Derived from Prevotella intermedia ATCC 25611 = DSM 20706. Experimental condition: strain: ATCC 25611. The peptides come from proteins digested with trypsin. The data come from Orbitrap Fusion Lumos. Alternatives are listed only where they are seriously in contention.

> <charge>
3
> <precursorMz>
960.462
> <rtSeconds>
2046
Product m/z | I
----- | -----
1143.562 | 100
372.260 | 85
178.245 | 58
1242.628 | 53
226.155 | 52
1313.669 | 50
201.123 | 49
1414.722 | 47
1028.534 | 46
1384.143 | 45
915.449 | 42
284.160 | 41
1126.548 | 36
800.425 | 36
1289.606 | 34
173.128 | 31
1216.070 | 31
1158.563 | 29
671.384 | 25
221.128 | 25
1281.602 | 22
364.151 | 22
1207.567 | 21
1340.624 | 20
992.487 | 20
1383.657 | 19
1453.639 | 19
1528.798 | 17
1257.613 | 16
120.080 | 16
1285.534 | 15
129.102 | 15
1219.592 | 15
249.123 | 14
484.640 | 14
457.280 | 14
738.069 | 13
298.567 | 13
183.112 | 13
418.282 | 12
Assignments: 372.260 (y3 +PKK) | 671.384 (y6 +NGQ) | 800.425 (y7 +E) | 915.449 (y8 +D) | 1028.534 (y9 +L) | 1143.562 (y10 +D) | 1242.628 (y11 +V) | 1313.669 (y12 +A) | 1414.722 (y13 +T) | 992.487 (y18^2+) | 1158.563 (y22^2+) | 1216.070 (y23^2+ +D) | 1289.606 (y24^2+ +F) | 1383.657 (y26^2+ +ST) | 201.123 (b2 +IS) | 129.102 (y1-18) | 1126.548 (y10-17) | 1207.567 (y23-17^2+) | 1257.613 (y24-64^2+) | 183.112 (b2-18) | 284.160 (b3-18) | 173.128 (a2) | 221.128 (int TF-28) | 226.155 (int PK) | 249.123 (int TF) | 364.151 (int TFD) | 120.080 (immonium F)
Ranked matches:
1. ISTFDSGSTHAM[+15.9949]TLTAVDLDENGQPKK (prob. 0.99)
Elemental formula: C121H195N33O46S; Theoretical neutral mass: 2878.3655 Da; Matched intensity: 78%; Measured neutral mass: 2878.364 Da